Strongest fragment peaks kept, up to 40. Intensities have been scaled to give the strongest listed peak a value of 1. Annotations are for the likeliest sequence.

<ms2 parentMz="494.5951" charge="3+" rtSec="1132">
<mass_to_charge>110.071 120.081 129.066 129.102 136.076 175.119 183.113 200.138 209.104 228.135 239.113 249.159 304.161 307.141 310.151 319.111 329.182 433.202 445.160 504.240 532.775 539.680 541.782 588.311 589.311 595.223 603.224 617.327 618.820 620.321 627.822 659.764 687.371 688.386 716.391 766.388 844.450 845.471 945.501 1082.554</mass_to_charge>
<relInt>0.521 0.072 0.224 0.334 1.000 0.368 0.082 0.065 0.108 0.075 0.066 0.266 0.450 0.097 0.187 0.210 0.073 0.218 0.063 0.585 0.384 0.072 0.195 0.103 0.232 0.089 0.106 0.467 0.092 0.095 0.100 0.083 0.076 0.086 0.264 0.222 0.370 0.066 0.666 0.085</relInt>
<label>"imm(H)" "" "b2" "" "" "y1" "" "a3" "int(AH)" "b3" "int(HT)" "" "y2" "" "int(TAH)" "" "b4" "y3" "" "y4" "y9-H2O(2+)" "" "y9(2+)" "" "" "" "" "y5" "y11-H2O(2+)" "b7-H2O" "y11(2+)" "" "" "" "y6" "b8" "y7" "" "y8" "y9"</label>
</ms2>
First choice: AGVTAHTQVLAEER (confidence 99%)
PTMs: none | Bond coverage: 12 of 13 | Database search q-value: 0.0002 | Source protein: Semaphorin-3B (SEMA3B, Q13214) | Location: 608-621 | Residues the ladder does not order: A1-G2

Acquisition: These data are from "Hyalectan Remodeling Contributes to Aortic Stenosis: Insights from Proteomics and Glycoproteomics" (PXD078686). This one is from Homo sapiens. Conditions of this sample: material: aortic valve leaflet; extract: 4 M guanidine hydrochloride extract (core matrisome), deglycosylated. Proteins were digested with trypsin. Spectra were recorded on Q Exactive HF using HCD fragmentation.